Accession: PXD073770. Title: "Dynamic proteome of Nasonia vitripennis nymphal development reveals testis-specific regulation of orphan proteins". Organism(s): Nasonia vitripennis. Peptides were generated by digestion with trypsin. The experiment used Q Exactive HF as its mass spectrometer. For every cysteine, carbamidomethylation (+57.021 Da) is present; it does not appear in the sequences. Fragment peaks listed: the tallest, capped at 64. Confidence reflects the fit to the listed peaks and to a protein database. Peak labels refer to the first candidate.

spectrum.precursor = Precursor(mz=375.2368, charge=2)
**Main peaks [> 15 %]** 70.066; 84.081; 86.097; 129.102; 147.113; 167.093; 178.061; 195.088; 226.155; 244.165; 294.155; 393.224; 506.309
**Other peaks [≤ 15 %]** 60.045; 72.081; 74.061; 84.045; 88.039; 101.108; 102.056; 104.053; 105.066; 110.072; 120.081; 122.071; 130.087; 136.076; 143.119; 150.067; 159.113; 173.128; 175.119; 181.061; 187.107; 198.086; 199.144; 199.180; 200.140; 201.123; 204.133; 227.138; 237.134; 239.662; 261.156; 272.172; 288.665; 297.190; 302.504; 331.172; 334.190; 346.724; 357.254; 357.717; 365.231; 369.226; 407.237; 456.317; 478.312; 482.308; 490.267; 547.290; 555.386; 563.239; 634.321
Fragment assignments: 147.113 y1, 244.165 y2, 456.317 y4, 555.386 y5, 346.724 y6 2+, 195.088 b2, 294.155 b3, 393.224 b4, 506.309 b5, 129.102 y1-H2O, 130.087 y1-NH3, 226.155 y2-H2O, 227.138 y2-NH3, 167.093 a2, 365.231 a4, 478.312 a5, 199.144 VV internal, 237.134 HV internal, 70.066 imm(P), 72.081 imm(V), 84.081 imm(K-NH3), 86.097 imm(L/I), 101.108 imm(K), 110.072 imm(H)
Likeliest peptide: GHVVIPK (0.99)
Elemental formula: C35H60N10O8
Calculated monoisotopic mass: 748.4596 Da
Bonds covered: 6 of 6
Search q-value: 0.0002
Protein's organism: Nasonia vitripennis
Measured neutral mass: 748.459 Da